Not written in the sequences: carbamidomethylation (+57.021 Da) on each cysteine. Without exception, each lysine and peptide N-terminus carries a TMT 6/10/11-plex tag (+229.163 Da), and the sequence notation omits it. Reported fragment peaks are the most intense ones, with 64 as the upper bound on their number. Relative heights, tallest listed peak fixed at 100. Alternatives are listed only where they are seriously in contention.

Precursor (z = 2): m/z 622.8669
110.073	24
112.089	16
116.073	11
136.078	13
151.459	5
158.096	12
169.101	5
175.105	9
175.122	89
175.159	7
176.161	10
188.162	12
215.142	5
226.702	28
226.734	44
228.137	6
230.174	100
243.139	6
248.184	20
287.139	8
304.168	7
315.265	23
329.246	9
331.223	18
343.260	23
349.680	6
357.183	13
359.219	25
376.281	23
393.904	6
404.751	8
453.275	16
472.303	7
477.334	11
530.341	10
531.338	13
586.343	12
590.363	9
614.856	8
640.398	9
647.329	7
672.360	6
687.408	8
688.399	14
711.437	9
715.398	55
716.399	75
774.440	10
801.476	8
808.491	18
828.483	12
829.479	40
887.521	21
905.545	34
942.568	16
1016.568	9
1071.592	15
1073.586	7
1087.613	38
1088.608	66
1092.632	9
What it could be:
#1 EINEIIER (0.99)
Calculated monoisotopic mass: 1243.6975 Da; Intensity explained: 34%
Interpreted peaks: 112.089 R-NH3 immonium, 158.096 y_1-NH3+, 175.122 y_1+, 230.174 tag ion, 287.139 y_2-NH3+, 304.168 y_2+, 331.223 a_1+, 357.183 INE internal, 359.219 b_1+, 472.303 b_2+, 530.341 y_4+, 586.343 b_3+, 687.408 a_4+, 715.398 b_4+, 828.483 b_5+

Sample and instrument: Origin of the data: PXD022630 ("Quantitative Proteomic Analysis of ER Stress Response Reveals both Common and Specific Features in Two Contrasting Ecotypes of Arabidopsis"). Sample species: Arabidopsis thaliana. Experimental condition: material: whole seedlings. The enzyme used for digestion was trypsin. MS/MS on Q Exactive, fragmentation by HCD.